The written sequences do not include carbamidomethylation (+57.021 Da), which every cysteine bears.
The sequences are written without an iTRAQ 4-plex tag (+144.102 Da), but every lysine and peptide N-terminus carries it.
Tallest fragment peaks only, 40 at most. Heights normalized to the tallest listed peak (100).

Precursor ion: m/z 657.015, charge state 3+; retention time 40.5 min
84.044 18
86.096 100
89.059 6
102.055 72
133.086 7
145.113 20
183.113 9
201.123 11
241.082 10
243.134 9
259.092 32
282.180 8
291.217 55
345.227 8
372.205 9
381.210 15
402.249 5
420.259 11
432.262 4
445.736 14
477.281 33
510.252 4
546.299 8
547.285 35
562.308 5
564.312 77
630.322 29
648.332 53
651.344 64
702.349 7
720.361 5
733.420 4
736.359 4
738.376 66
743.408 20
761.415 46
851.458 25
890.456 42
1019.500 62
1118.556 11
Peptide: SLSDTLEEVLSSSGEK (confident)
Modifications: only the fixed ones
Molecular formula: C77[13C]6H141N19[15N]2O33
Calculated mass: 1968.0143 Da
Explained intensity: 90%
Backbone bonds with an ion: 14 of 15
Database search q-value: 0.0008
Labelled peaks: 291.217 = y1+; 420.259 = y2+; 477.281 = y3+; 564.312 = y4+; 651.344 = y5+; 738.376 = y6+; 851.458 = y7+; 345.227 = b2+; 432.262 = b3+; 547.285 = b4+; 648.332 = b5+; 761.415 = b6+; 890.456 = b7+; 1019.500 = b8+; 1118.556 = b9+; 402.249 = y2-H2O+; 546.299 = y4-H2O+; 720.361 = y6-H2O+; 630.322 = b5-H2O+; 743.408 = b6-H2O+; 733.420 = a6+; 183.113 = internal LS-H2O; 201.123 = internal LS; 241.082 = internal EE-H2O; 243.134 = internal LE; 259.092 = internal EE; 84.044 = Imm-E-H2O; 86.096 = Imm-L/I; 102.055 = Imm-E

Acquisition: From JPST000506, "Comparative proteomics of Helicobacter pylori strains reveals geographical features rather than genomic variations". The sample: organism: Helicobacter pylori. Digest: trypsin.